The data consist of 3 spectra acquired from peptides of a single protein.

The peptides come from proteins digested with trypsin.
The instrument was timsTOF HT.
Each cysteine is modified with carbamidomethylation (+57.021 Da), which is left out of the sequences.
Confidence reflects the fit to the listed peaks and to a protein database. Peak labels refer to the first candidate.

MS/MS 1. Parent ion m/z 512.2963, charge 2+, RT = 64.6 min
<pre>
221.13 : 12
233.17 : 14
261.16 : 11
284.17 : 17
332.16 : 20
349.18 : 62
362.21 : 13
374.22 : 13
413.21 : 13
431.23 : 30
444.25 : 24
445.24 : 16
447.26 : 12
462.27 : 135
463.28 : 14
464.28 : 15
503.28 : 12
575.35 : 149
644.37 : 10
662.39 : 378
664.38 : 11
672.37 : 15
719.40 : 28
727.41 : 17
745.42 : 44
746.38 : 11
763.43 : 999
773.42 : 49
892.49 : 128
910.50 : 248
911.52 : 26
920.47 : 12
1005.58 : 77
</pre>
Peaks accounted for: y3 +SSR 349.18 | y4 +L 462.27 | y5 +L 575.35 | y6 +S 662.39 | y7 +T 763.43 | y8 +F 910.50 | b2 +IF 261.16 | b3 +T 362.21 | y3-NH3 332.16 | y4-H2O 444.25 | y4-NH3 445.24 | y6-H2O 644.37 | y7-H2O 745.42 | y8-H2O 892.49 | b4-H2O 431.23 | a2 233.17
Candidate: IFTSLLSSR, confident

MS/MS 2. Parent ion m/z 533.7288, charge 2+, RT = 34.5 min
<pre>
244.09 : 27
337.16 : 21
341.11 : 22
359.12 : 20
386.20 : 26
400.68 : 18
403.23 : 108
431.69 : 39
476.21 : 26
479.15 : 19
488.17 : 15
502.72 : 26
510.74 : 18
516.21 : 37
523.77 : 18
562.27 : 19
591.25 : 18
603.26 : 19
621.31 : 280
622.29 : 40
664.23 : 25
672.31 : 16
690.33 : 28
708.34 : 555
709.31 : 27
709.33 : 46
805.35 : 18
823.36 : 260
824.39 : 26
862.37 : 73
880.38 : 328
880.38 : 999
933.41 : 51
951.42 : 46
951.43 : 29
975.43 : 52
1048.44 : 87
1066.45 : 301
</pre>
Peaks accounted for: y3 +IDR 403.23 | y5 +SM 621.31 | y6 +S 708.34 | y7 +D 823.36 | y8 +G 880.38 | y9 +A 951.42 | y9^2 476.21 | b3 +N[Deamidated]AG 244.09 | b4 +D 359.12 | b7 +SSM 664.23 | y3-NH3 386.20 | y6-H2O 690.33 | y7-H2O 805.35 | y8-H2O 862.37 | y8-H2O^2 431.69 | y9-H2O 933.41 | b4-H2O 341.11 | p 1066.45
Candidate: N[Deamidated]AGDSSMIDR, confident

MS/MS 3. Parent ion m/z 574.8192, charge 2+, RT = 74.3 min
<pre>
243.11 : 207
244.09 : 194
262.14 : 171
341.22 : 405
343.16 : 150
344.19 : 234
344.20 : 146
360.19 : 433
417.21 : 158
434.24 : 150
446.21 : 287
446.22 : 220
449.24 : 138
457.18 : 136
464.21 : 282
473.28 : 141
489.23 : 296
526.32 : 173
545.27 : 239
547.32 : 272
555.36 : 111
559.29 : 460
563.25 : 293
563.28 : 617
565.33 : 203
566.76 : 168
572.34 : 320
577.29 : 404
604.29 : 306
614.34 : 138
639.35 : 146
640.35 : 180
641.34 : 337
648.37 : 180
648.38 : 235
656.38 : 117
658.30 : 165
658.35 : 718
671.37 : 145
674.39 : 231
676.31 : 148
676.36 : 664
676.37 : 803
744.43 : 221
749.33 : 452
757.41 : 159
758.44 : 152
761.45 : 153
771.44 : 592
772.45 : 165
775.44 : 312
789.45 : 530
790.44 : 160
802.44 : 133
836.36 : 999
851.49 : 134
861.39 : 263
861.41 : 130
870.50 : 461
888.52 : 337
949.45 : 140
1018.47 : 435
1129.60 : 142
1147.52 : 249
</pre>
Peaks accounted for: y3 +VQN 360.19 | y5 +VL 572.34 | b4 449.24 | b5 +Q 577.29 | b6 +V 676.37 | b7 +L 789.45 | b8 +V 888.52 | y2-NH3 244.09 | y3-NH3 343.16 | b3-H2O 344.19 | b5-H2O 559.29 | b6-H2O 658.35 | b7-H2O 771.44 | b8-H2O 870.50 | a6 648.37 | a7 761.45 | QVL internal 341.22 | TFSQ internal 464.21
Candidate: LTFSQVLVQN, confident

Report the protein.
Uncharacterized protein (A0A6M4B796, Pseudomonas phage).

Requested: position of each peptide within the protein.
IFTSLLSSR (4-12), LTFSQVLVQN (123-132), NAGDSSMIDR (140-149).

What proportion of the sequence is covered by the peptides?
Together they cover 29 out of 179 residues (16%).